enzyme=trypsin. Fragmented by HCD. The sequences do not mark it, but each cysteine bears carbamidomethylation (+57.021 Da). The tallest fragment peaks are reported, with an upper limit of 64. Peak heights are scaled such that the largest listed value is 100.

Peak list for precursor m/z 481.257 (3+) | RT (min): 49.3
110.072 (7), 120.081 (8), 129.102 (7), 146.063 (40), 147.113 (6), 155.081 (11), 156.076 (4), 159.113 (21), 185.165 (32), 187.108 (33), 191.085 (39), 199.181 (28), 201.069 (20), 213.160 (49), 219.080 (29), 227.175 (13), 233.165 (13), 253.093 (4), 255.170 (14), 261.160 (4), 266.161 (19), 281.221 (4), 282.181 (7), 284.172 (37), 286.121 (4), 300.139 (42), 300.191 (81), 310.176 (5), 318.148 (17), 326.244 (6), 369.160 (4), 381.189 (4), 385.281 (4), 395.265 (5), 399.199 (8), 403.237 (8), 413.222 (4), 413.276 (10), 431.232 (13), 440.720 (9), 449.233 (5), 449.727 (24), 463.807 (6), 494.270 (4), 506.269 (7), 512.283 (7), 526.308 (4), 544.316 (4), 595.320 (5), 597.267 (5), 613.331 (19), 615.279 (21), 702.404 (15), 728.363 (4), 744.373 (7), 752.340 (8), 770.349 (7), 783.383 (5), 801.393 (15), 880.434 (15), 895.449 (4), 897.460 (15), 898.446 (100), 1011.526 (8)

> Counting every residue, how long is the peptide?
It has 13 residues.

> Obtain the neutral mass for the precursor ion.
1440.749 Da, found by subtracting 1.00728 from the m/z and multiplying the difference by 3.

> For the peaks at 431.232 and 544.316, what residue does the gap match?
Gap of 113.084 observed, consistent with residue mass 113.084 for leucine or isoleucine (L/I).

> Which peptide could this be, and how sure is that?
MSVIIPGMTLN(deam)HK
Est. probability: 99%
Runners-up: none

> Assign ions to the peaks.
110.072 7 H immonium
120.081 8 unknown
129.102 7 y1-H2O+
146.063 40 unknown
147.113 6 y1+
155.081 11 internal PG
156.076 4 unknown
159.113 21 internal SV-CO
185.165 32 internal VI-CO
187.108 33 internal SV
191.085 39 a2+
199.181 28 internal II-CO
201.069 20 b2-H2O+
213.160 49 internal VI
219.080 29 b2+
227.175 13 internal II
233.165 13 unknown
253.093 4 internal N(deam)H
255.170 14 unknown
261.160 4 unknown
266.161 19 y2-H2O+
281.221 4 unknown
282.181 7 internal SVI-H2O
284.172 37 y2+
286.121 4 internal PGM
300.139 42 b3-H2O+
300.191 81 internal SVI
310.176 5 unknown
318.148 17 b3+
326.244 6 internal VII
369.160 4 unknown
381.189 4 y3-H2O+
385.281 4 unknown
395.265 5 unknown
399.199 8 y3+
403.237 8 a4+
413.222 4 b4-H2O+
413.276 10 internal SVII
431.232 13 b4+
440.720 9 y8-H2O++
449.233 5 unknown
449.727 24 y8++
463.807 6 unknown
494.270 4 y4-H2O+
506.269 7 y9++
512.283 7 y4+
526.308 4 b5-H2O+
544.316 4 b5+
595.320 5 y5-H2O+
597.267 5 unknown
613.331 19 y5+
615.279 21 internal PGMTLN(deam)
702.404 15 unknown
728.363 4 unknown
744.373 7 y6+
752.340 8 unknown
770.349 7 unknown
783.383 5 y7-H2O+
801.393 15 y7+
880.434 15 y8-H2O+
895.449 4 unknown
897.460 15 unknown
898.446 100 y8+
1011.526 8 y9+

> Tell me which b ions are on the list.
b2, b3, b4 and b5.

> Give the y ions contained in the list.
y1, y2, y3, y4, y5, y6, y7, y8 and y9.

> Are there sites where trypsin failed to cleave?
None were missed.